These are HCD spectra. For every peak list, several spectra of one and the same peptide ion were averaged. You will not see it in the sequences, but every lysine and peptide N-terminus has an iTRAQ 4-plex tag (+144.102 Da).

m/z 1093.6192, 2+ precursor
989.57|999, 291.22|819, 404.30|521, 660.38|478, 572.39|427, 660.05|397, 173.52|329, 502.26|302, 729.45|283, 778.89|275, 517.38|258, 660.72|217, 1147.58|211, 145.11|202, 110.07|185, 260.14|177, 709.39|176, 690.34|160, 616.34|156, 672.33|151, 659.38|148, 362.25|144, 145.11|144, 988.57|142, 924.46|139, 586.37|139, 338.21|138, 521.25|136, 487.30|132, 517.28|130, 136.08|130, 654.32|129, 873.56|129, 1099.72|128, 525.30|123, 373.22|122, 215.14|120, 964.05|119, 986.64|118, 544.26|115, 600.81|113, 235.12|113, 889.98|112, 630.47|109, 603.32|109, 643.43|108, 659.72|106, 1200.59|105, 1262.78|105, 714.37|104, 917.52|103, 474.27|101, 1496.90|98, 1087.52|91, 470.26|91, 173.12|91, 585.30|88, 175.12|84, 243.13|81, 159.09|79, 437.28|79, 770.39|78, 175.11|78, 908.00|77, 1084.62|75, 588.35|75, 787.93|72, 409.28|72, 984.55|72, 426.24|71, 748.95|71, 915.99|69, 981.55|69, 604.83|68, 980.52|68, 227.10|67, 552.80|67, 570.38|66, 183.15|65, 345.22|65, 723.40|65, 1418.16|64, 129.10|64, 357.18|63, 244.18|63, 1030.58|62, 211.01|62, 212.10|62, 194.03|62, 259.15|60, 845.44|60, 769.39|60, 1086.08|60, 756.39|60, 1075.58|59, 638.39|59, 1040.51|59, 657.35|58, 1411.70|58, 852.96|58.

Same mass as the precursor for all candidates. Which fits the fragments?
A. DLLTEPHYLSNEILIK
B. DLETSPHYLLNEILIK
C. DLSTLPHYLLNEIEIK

Candidate B. b and y ions matched: 11 for A, 24 for B and 5 for C.

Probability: 99%
Fragment assignments:
mz,ion
110.07,imm(H)
136.08,imm(Y)
145.11,whole tag
260.14,b1
291.22,y1
345.22,a2
357.18,int(LNE)
373.22,b2
404.30,y2
470.26,int(LLNE)
474.27,a3
502.26,b3
517.38,y3
544.26,b8^2
585.30,b4-H2O
600.81,b9^2
603.32,b4
630.47,y4
657.35,b10^2
672.33,b5-H2O
690.34,b5
714.37,b11^2
748.95,y11^2
769.39,b6-H2O
778.89,b12^2
873.56,y6
924.46,b7
964.05,y15^2
986.64,y7
1084.62,prec-H2O^2
1087.52,b8
1099.72,y8
1200.59,b9
1262.78,y9
1496.90,y11